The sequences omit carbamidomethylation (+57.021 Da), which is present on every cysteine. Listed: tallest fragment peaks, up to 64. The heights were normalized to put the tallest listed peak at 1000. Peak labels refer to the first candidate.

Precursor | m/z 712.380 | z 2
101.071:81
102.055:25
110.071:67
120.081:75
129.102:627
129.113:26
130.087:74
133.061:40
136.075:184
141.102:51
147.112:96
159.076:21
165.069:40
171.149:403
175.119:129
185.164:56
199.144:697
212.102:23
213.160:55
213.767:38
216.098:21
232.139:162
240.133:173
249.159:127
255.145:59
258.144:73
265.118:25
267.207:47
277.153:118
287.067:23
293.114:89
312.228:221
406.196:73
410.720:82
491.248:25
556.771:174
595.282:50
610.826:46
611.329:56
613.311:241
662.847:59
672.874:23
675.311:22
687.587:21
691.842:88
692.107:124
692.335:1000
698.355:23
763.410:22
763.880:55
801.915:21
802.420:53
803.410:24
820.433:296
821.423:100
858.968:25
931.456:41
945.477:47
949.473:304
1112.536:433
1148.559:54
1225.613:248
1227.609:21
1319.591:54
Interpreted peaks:
175.119: y(1) +R
232.139: y(2) +G
595.282: y(5) +SFE
692.335: y(6) +P
820.433: y(7) +K
410.720: y(7)^2
949.473: y(8) +E
1112.536: y(9) +Y
556.771: y(9)^2
1225.613: y(10) +I
613.311: y(10)^2
662.847: y(11)^2 +V
199.144: b(2) +VV
312.228: b(3) +I
675.311: y(6)-NH3
802.420: y(7)-H2O
803.410: y(7)-NH3
931.456: y(8)-H2O
171.149: a(2)
185.164: VI-CO internal
213.160: VI internal
240.133: EK-H2O internal
249.159: IY-CO internal
258.144: EK internal
265.118: YE-CO internal
277.153: IY internal
293.114: YE internal
406.196: IYE internal
102.055: imm E
120.081: imm F
129.113: imm R
136.075: imm Y
Likeliest peptide: VVIYEKPSFEGR, 0.99
Chemical formula: C66H102N16O19
Bond coverage: 9 of 11
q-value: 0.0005
Organism: Mus musculus
Observed mass: 1422.745 Da

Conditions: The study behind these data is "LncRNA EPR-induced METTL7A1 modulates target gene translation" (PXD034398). Taxon: Mus musculus. The peptides result from digestion with trypsin. The instrument in this experiment was Q Exactive.